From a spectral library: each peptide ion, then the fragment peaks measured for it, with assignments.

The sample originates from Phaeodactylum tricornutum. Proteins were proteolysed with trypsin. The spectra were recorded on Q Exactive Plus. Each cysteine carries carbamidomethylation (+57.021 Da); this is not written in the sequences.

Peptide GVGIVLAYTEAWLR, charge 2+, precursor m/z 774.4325
110.071 : 96, 115.086 : 52, 120.080 : 672, 129.102 : 556 [a(2)], 136.075 : 398 [imm. Y],
141.101 : 46, 143.117 : 719 [internal-GI-CO], 147.112 : 102, 155.080 : 83, 157.097 : 291 [b(2)],
157.133 : 94 [internal-LA-CO], 159.076 : 50, 159.090 : 124 [imm. W], 169.133 : 51, 171.112 : 215 [internal-GI],
173.127 : 104, 175.118 : 593 [y(1)], 183.148 : 111, 185.128 : 115 [internal-LA], 185.164 : 132 [internal-IV-CO],
187.107 : 102, 187.143 : 78, 197.128 : 87, 200.138 : 50, 201.122 : 193,
211.143 : 104, 212.101 : 77, 213.086 : 123, 213.158 : 146 [internal-IV], 214.118 : 577 [b(3)],
215.139 : 97, 225.159 : 162, 227.175 : 91, 229.116 : 82, 230.113 : 537,
242.149 : 105, 244.164 : 85, 262.151 : 84, 268.165 : 46, 270.180 : 222 [internal-VGI],
271.140 : 86, 271.178 : 103 [y(2)-NH3], 281.196 : 77, 282.180 : 115, 288.202 : 116 [y(2)],
299.206 : 606 [a(4)], 313.185 : 136, 313.221 : 46, 324.226 : 141, 327.202 : 447 [b(4)],
341.218 : 100, 398.280 : 182, 412.291 : 49, 426.269 : 110 [b(5)], 440.288 : 48,
474.281 : 121 [y(3)], 545.318 : 234 [y(4)], 555.286 : 92, 674.359 : 147 [y(5)], 938.470 : 676 [y(7)],
1009.508 : 853 [y(8)], 1107.582 : 91, 1122.590 : 999 [y(9)], 1221.657 : 741 [y(10)]
ID confidence: confident, 99%